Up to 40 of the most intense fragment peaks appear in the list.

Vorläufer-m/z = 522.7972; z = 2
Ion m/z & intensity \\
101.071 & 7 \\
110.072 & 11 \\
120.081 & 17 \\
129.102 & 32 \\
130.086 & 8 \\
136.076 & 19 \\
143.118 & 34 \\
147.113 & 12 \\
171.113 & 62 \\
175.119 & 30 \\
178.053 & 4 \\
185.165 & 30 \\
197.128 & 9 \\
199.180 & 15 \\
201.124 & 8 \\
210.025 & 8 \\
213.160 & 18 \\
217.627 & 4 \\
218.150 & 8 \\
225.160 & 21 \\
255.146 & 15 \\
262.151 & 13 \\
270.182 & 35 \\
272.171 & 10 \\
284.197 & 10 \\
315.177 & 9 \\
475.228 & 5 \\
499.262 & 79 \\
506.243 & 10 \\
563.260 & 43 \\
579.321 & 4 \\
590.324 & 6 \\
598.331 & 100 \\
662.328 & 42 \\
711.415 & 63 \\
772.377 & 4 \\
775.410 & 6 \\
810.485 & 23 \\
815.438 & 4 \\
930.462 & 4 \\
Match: VAVLVGSM[+15.9949]PR, 0.99
Chemical formula: C45H81N13O13S | Calculated monoisotopic mass: 1043.5798 Da | Intensity explained: 67% | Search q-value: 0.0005 | Species: Mus musculus | Neutral mass: 1043.580 Da | Order taken from the database: V1-A2, S7-M8
Labelled peaks:
* 598.33 = y6-CH4SO
* 499.26 = y5-CH4SO
* 711.42 = y7-CH4SO
* 171.11 = b2
* 563.26 = y5
* 662.33 = y6
* 270.18 = b3
* 143.12 = a2
* 175.12 = y1
* 810.49 = y8-CH4SO
* 255.15 = y2-NH3
* 272.17 = y2
* 506.24 = y4
* 284.20 = internal-AVL
* 775.41 = y7

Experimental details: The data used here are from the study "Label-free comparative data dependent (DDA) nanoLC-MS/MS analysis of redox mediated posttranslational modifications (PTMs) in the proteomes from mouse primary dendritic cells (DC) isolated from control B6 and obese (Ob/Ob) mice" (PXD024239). Material from Mus musculus was analysed. The study asks whether obesity and type 2 diabetes-like metabolic conditions increase glycation, glycoxidation and carbonylation of proteins in antigen presenting cells. Dendritic cells were isolated from leptin-deficient Ob/Ob mice and age-matched C57BL/6 controls in biological triplicates, and label-free bottom-up proteomics mapped redox-mediated post-translational modifications. Proteins were cut into peptides with trypsin. Spectra from Q Exactive HF.